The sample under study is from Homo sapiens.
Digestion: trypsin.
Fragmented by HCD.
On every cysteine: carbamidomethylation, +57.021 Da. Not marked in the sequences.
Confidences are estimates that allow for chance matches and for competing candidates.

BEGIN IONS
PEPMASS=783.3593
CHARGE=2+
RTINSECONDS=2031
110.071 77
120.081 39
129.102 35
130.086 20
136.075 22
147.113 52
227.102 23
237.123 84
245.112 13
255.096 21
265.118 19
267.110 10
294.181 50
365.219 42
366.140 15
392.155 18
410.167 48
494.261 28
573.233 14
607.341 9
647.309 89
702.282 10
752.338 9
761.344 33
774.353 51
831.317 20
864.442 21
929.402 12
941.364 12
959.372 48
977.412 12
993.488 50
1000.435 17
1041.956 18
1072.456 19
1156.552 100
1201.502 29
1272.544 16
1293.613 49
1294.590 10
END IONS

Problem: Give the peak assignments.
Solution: 147.113 y1 +K, 294.181 y2 +F, 365.219 y3 +A, 494.261 y4 +E, 607.341 y5 +I, 864.442 y7 +EQ, 993.488 y8 +E, 1156.552 y9 +Y, 1293.613 y10 +H, 647.309 y10++, 410.167 b3 +(+42.01)-TEH, 573.233 b4 +Y, 831.317 b6 +EE, 959.372 b7 +Q, 1072.456 b8 +I, 1201.502 b9 +E, 1272.544 b10 +A, 129.102 y1-H2O, 130.086 y1-NH3, 255.096 b2-H2O, 392.155 b3-H2O, 941.364 b7-H2O, 245.112 a2, 774.353 parent-H2O++, 267.110 internal EH, 110.071 immonium H, 120.081 immonium F, 136.075 immonium Y

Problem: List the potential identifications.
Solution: (+42.01)-TEHYEEQIEAFK
Match confidence: firm

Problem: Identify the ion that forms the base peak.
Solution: m/z 1156.552: y9, the last 9 residues (YEEQIEAFK), charge 1+.

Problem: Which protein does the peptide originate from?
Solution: Complement component C9 (C9, P02748), residues 214 to 225.